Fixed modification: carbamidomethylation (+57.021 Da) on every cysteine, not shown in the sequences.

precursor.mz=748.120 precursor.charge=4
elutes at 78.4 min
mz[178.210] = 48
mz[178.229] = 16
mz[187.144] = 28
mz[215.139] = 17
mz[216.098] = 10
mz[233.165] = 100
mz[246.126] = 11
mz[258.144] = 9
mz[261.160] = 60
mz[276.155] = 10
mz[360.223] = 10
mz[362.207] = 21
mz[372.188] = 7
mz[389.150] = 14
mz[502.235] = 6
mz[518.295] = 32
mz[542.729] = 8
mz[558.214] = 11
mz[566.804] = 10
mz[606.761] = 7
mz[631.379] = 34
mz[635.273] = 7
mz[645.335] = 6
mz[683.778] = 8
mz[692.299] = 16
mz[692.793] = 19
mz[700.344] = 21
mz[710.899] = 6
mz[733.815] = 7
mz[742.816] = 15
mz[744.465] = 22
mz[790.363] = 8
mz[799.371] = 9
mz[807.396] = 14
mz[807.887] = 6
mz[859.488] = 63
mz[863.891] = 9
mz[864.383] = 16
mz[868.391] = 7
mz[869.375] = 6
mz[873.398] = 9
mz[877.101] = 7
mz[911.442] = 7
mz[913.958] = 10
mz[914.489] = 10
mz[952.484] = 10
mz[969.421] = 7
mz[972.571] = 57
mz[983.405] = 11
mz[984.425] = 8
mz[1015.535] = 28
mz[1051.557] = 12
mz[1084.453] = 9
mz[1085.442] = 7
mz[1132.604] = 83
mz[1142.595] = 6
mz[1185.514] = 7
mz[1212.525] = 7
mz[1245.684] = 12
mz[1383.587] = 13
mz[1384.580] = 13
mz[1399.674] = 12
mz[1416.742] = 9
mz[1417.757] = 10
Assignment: FLTPCYHPNVDTQGNICLDILK(gg)EK
Certainty: 90%
Runners-up: none in contention
Calculated mass: 2988.4474 Da | Explained intensity: 58% | Protein: Ubiquitin-conjugating enzyme E2 C (UBE2C, O00762) | Location: 98-121
Ions assigned:
mz[178.210] = 48 = unassigned
mz[178.229] = 16 = unassigned
mz[187.144] = 28 = LT-CO internal
mz[215.139] = 17 = LT internal
mz[216.098] = 10 = unassigned
mz[233.165] = 100 = a2
mz[246.126] = 11 = unassigned
mz[258.144] = 9 = y2-H2O
mz[261.160] = 60 = b2
mz[276.155] = 10 = y2
mz[360.223] = 10 = unassigned
mz[362.207] = 21 = b3
mz[372.188] = 7 = K(gg)E internal
mz[389.150] = 14 = CLD internal
mz[502.235] = 6 = ICLD internal
mz[518.295] = 32 = y3
mz[542.729] = 8 = unassigned
mz[558.214] = 11 = PCYH internal
mz[566.804] = 10 = y8(2+)
mz[606.761] = 7 = unassigned
mz[631.379] = 34 = y4
mz[635.273] = 7 = unassigned
mz[645.335] = 6 = unassigned
mz[683.778] = 8 = unassigned
mz[692.299] = 16 = unassigned
mz[692.793] = 19 = unassigned
mz[700.344] = 21 = unassigned
mz[710.899] = 6 = unassigned
mz[733.815] = 7 = unassigned
mz[742.816] = 15 = unassigned
mz[744.465] = 22 = y5
mz[790.363] = 8 = unassigned
mz[799.371] = 9 = unassigned
mz[807.396] = 14 = unassigned
mz[807.887] = 6 = unassigned
mz[859.488] = 63 = y6
mz[863.891] = 9 = b15-H2O(2+)
mz[864.383] = 16 = b15-NH3(2+)
mz[868.391] = 7 = unassigned
mz[869.375] = 6 = unassigned
mz[873.398] = 9 = unassigned
mz[877.101] = 7 = unassigned
mz[911.442] = 7 = unassigned
mz[913.958] = 10 = unassigned
mz[914.489] = 10 = unassigned
mz[952.484] = 10 = unassigned
mz[969.421] = 7 = unassigned
mz[972.571] = 57 = y7
mz[983.405] = 11 = unassigned
mz[984.425] = 8 = unassigned
mz[1015.535] = 28 = unassigned
mz[1051.557] = 12 = unassigned
mz[1084.453] = 9 = unassigned
mz[1085.442] = 7 = unassigned
mz[1132.604] = 83 = y8
mz[1142.595] = 6 = unassigned
mz[1185.514] = 7 = unassigned
mz[1212.525] = 7 = unassigned
mz[1245.684] = 12 = y9
mz[1383.587] = 13 = unassigned
mz[1384.580] = 13 = unassigned
mz[1399.674] = 12 = unassigned
mz[1416.742] = 9 = y11
mz[1417.757] = 10 = y11+i

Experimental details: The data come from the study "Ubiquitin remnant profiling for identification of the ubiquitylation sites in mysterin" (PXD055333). Organism: Homo sapiens. Protease: trypsin. The measurements used Orbitrap Fusion Lumos as the mass spectrometer and HCD for fragmentation.